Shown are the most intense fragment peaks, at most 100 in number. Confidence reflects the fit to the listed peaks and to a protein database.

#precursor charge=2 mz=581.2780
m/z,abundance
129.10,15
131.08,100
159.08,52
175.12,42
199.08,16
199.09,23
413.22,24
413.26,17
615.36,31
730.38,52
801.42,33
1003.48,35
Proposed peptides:
1. SASDADQQALR - 99%
PTMs: none
Monoisotopic mass: 1160.5422 Da
Precursor error: -0.6 ppm
Share of listed intensity explained: 78%
Cleavages seen: 5 of 10
Taxon: Homo sapiens
Explained peaks: a2 131.08, b2 159.08, y1 175.12, y5 615.36, y6 730.38, y7 801.42, y9 1003.48

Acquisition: This sample is of Homo sapiens origin. The sample: material: neutrophil extracellular trap proteins (nuclease-released); treatment: A23187 (calcium ionophore); dose: 3.8 µM; time: 4 h stimulation; medium: RPMI 1640 with 2% human AB serum. The proteins had been digested by trypsin. The spectra were recorded on Q Exactive.